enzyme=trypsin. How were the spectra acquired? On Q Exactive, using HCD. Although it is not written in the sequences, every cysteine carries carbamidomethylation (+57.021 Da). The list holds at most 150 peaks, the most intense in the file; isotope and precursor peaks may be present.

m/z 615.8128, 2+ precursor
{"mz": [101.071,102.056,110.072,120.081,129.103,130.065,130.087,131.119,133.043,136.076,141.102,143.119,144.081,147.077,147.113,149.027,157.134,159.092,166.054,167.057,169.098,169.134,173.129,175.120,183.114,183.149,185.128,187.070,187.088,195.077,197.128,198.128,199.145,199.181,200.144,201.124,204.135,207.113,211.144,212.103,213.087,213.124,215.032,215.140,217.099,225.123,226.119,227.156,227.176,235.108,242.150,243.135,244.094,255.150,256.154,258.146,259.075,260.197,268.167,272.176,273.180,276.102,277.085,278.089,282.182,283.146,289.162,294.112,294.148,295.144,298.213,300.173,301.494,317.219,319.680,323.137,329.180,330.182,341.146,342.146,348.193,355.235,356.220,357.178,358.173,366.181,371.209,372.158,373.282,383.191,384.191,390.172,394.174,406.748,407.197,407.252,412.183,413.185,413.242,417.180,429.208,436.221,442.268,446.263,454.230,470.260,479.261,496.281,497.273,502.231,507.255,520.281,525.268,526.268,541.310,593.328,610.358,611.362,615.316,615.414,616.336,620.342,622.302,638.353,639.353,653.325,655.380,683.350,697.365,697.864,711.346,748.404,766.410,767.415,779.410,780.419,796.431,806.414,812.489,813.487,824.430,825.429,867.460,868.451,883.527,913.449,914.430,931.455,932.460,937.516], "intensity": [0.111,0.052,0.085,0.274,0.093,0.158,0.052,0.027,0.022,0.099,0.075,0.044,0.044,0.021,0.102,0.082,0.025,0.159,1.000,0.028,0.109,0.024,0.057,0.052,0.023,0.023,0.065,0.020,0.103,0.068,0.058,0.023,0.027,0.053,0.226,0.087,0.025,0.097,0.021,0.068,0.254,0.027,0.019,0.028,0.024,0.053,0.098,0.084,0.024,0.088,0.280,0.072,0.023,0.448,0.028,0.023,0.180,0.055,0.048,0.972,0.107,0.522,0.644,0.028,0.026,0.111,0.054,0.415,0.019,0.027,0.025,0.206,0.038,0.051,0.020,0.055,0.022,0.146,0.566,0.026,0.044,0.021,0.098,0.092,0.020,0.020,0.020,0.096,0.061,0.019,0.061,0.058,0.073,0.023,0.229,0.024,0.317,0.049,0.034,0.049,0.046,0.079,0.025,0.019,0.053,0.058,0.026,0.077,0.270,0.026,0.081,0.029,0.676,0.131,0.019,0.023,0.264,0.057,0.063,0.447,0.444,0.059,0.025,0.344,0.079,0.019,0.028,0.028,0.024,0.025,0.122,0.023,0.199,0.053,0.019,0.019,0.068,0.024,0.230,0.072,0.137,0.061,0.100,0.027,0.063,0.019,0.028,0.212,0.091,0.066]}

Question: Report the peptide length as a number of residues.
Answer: Length: 11 residues.

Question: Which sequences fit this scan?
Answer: WLPAGDALLQM(ox) [99%]

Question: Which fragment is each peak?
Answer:
101.07	imm Q
102.06	y(1)-CH4SO
159.09	imm W
166.05	y(1)
167.06	y(1) isotope
226.12	int PAG
244.09	int AGD
272.18	a(2)
273.18	a(2) isotope
276.10	y(2)-H2O
277.09	y(2)-NH3
278.09	y(2)-NH3 isotope
282.18	int LPA
294.11	y(2)
298.21	int ALL
300.17	b(2)
341.15	int PAGD
342.15	int PAGD isotope
355.24	int LLQ
357.18	int GDAL
390.17	y(3)-NH3
407.20	y(3)
412.18	int PAGDA
413.19	int PAGDA isotope
413.24	int DALL
520.28	y(4)
525.27	int PAGDAL
526.27	int PAGDAL isotope
622.30	b(6)-H2O
683.35	a(7)
711.35	b(7)
796.43	a(8)
806.41	b(8)-H2O
824.43	b(8)
825.43	b(8) isotope
867.46	y(9)-CH4SO
913.45	y(9)-H2O
914.43	y(9)-NH3
931.46	y(9)
932.46	y(9) isotope
937.52	b(9)